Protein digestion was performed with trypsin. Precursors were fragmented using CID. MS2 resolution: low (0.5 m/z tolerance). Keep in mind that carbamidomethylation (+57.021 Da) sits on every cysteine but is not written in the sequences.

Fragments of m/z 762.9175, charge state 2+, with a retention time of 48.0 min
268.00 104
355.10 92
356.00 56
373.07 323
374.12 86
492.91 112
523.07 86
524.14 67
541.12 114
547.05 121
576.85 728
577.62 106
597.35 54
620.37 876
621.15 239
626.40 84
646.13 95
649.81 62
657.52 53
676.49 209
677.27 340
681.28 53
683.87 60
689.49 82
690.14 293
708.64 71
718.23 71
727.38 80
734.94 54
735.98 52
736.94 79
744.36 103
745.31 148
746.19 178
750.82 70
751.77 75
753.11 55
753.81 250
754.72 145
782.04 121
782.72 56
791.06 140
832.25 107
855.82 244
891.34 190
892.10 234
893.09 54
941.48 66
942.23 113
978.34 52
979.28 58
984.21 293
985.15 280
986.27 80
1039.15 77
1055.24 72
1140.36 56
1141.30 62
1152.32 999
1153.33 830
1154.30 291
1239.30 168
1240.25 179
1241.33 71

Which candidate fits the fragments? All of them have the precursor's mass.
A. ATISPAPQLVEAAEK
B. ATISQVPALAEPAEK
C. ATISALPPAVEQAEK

Pick A, ATISPAPQLVEAAEK.

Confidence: 0.99
Labelled peaks:
b3-H2O+: 268.00
b4-H2O+: 355.10
b4+: 373.07
b4+ isotope: 374.12
y9++: 492.91
b6-H2O+: 523.07
b6+: 541.12
y5+: 547.05
y11++: 576.85
y12++: 620.37
y6+: 646.13
y13++: 677.27
y14++: 727.38
precursor-H2O++: 753.81
b10+: 978.34
y9+: 984.21
y10+: 1055.24
y11+: 1152.32
y11+ isotope: 1153.33
y12+: 1239.30